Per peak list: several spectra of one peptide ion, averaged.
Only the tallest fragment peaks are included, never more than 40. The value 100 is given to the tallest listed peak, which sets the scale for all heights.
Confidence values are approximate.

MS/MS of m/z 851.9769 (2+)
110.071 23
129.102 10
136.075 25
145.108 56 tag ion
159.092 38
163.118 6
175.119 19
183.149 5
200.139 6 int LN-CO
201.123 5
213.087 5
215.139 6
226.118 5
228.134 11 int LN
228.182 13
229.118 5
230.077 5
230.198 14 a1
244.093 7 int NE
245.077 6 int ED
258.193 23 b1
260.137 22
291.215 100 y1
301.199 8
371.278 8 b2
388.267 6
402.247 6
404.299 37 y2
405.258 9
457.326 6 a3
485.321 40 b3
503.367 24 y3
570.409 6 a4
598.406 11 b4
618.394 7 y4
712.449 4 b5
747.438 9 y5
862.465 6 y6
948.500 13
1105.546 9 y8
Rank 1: [iTRAQ4plex]-ILNINEDEDVIK[iTRAQ4plex]
Conf.: 0.99
Also possible: none found
Modifications: an iTRAQ 4-plex tag on the N-terminus and an iTRAQ 4-plex tag on K12; Elemental formula: C69[13C]6H127N17[15N]2O25; Monoisotopic mass: 1701.9393 Da; Matched intensity: 63%; Backbone bonds with an ion: 11 of 11; Residues whose order the peaks leave open: none

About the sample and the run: Material from Plasmodium falciparum was analysed. The fragmentation method was HCD.